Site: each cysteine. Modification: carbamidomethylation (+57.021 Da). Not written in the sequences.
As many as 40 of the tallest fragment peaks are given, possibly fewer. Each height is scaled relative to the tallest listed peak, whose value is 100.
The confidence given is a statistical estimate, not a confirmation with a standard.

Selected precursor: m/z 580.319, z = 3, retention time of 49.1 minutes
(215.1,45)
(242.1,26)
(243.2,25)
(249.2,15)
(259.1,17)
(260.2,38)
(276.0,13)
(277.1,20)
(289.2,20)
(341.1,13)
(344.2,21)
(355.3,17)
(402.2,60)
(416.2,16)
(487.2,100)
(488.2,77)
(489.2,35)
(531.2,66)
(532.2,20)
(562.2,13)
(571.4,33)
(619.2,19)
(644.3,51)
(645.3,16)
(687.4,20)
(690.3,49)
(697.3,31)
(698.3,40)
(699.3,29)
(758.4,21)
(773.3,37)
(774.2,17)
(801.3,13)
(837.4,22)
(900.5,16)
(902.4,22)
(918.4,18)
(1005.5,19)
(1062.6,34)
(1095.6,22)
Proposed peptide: KLITYAFEELELNR
Est. probability: 0.99
Modified residues: none; Calculated mass: 1737.9301 Da; Backbone bonds with an ion: 10 of 13; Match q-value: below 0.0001
Assigned peaks:
(215.1,45) none
(242.1,26) b2
(243.2,25) none
(249.2,15) none
(259.1,17) none
(260.2,38) none
(276.0,13) none
(277.1,20) none
(289.2,20) y2
(341.1,13) none
(344.2,21) none
(355.3,17) b3
(402.2,60) y3
(416.2,16) none
(487.2,100) none
(488.2,77) none
(489.2,35) none
(531.2,66) y4
(532.2,20) y4 isotope
(562.2,13) none
(571.4,33) none
(619.2,19) b5
(644.3,51) y5
(645.3,16) y5 isotope
(687.4,20) none
(690.3,49) b6
(697.3,31) none
(698.3,40) none
(699.3,29) none
(758.4,21) none
(773.3,37) y6
(774.2,17) y6 isotope
(801.3,13) none
(837.4,22) b7
(900.5,16) none
(902.4,22) y7
(918.4,18) none
(1005.5,19) none
(1062.6,34) none
(1095.6,22) b9

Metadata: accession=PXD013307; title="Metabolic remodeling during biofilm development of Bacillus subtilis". Sample origin: Bacillus subtilis subsp. subtilis NCIB 3610 = ATCC 6051 = DSM 10. Conditions of this sample: strain: NCIB 3610; material: pellicle biofilm cells; time: 32 h. Enzymatic digestion was performed using trypsin. Fragmentation was carried out by HCD. Fragments were measured at unit resolution, so match them within 0.5 m/z.